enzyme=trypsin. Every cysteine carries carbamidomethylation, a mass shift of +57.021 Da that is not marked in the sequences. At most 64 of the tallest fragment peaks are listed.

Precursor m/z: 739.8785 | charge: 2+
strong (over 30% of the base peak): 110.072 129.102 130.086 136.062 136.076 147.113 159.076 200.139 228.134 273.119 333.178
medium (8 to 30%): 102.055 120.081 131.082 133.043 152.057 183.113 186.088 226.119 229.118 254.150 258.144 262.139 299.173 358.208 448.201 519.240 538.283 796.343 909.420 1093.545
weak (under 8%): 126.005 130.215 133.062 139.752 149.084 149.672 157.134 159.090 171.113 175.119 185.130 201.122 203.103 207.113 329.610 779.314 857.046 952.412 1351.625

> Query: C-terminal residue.
Lysine, symbol K.

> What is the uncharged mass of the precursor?
Mass (neutral) 1477.742 Da, computed as (m/z − 1.00728) × 2.

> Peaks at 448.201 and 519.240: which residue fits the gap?
A gap of 71.039 fits alanine (A), residue mass 71.037.

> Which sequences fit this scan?
SANIALINYADGEK, 0.99

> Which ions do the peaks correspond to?
102.06 is immonium E; 129.10 is y1-H2O; 130.09 is y1-NH3; 131.08 is a2; 136.08 is immonium Y; 147.11 is y1; 157.13 is internal IA-CO; 159.08 is b2; 185.13 is internal IA; 186.09 is internal AN; 200.14 is internal NI-CO; 228.13 is internal NI; 258.14 is y2-H2O; 273.12 is b3; 299.17 is internal ANI; 333.18 is y3; 448.20 is y4; 519.24 is y5; 538.28 is y10-H2O++; 779.31 is y7-NH3; 796.34 is y7; 909.42 is y8; 1093.55 is y10

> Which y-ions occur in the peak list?
y1, y3, y4, y5, y7, y8 and y10.

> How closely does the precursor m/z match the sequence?
The computed m/z is 739.8779; the error is therefore +0.8 ppm.

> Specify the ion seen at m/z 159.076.
m/z 159.076 is assigned as b2, that is, the first 2 residues (SA), charge 1+.

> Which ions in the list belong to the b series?
b2 and b3.